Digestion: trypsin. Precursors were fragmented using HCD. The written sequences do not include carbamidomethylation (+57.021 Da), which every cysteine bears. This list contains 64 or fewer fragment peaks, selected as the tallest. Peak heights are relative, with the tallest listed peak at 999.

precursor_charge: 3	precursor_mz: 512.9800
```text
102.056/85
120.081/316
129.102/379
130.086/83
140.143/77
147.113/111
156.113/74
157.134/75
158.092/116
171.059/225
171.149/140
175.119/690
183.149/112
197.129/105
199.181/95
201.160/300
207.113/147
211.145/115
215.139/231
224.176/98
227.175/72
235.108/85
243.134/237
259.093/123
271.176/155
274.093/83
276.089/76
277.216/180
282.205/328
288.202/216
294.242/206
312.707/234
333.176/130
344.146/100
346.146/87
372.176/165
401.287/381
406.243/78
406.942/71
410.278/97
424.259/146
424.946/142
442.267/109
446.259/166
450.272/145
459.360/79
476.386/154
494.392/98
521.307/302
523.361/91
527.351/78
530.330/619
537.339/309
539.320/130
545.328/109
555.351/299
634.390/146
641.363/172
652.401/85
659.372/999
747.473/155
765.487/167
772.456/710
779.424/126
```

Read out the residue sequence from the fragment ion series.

Precursor m/z = 512.9800, charge = 3+, neutral mass = 1535.918 Da.

y series | from C-terminus | start H2O + H+ (19.018):
y1 175.119: +156.101 = R
y2 288.202: +113.083 = L/I
y3 401.287: +113.085 = L/I
y4 530.330: +129.043 = E
y5 659.372: +129.042 = E
y6 772.456: +113.084 = L/I
Going from the last y ion to the whole peptide (MH+): 764.47 = unidentified residues

b series, N-terminal end first, starting from the mass of a proton (1.007):
b2 243.134: +242.127 = a gap (could be E + L/I, or K + N, in either order)
b4 442.267: +199.133 = a gap (could be A + K, in either order)
b5 555.351: +113.084 = L/I
b6 652.401: +97.050 = P
b7 765.487: +113.086 = L/I

What the steps support is (242.127 Da)(199.133 Da)LPLLEELLR; they leave the rest open. I and L are not distinguished.

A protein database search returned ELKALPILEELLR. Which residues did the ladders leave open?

EL weighs 242.127, for the gap of 242.127.
KA weighs 199.132, for the gap of 199.133.
Calculated mass 1535.929 Da; observed 1535.918 Da.

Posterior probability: 90%
Fragment matches: 102.06 is a1; 158.09 is y1-NH3; 175.12 is y1; 183.15 is internal LP-CO; 199.18 is internal IL-CO; 211.15 is internal LP; 215.14 is a2; 227.18 is internal IL; 243.13 is b2; 259.09 is internal EE; 271.18 is y2-NH3; 288.20 is y2; 372.18 is internal LEE; 401.29 is y3; 410.28 is internal KALP; 424.26 is b4-H2O; 442.27 is b4; 530.33 is y4; 537.34 is b5-H2O; 555.35 is b5; 634.39 is b6-H2O; 641.36 is y5-H2O; 652.40 is b6; 659.37 is y5; 747.47 is b7-H2O; 765.49 is b7; 772.46 is y6